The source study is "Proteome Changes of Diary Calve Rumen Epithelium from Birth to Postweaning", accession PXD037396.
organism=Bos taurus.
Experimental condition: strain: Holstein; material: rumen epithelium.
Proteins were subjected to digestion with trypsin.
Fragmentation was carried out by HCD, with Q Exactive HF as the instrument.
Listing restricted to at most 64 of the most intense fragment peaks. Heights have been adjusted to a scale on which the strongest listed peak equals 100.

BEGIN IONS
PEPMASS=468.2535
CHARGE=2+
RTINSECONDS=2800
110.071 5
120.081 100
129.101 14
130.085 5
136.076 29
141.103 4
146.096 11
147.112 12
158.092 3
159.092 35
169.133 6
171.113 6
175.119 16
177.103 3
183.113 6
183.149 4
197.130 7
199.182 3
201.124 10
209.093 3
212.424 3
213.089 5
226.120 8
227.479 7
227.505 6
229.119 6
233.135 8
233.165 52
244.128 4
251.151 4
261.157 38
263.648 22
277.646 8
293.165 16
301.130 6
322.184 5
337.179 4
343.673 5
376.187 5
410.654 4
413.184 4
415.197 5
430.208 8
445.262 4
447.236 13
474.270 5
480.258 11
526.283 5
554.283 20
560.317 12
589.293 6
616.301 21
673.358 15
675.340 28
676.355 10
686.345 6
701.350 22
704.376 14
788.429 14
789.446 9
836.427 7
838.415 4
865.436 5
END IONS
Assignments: immonium F at 120.081 | y1-H2O at 129.101 | y1-NH3 at 130.085 | y1 at 147.112 | immonium W at 159.092 | internal LD-CO at 201.124 | internal LD at 229.119 | a2 at 233.165 | y2-NH3 at 244.128 | b2 at 261.157 | internal WN at 301.130 | b3 at 376.187 | internal DLW at 415.197 | y3-NH3 at 430.208 | y3 at 447.236 | y4 at 560.317 | b5 at 675.340 | y6 at 788.429
Peptide: FLDLWNK [99%]
Modified residues: none; Elemental formula: C46H66N10O11; Calculated monoisotopic mass: 934.4913 Da; Mass error: +1.3 ppm; Source protein: DCN1-like protein (DCUN1D1, A0A3Q1MAB7)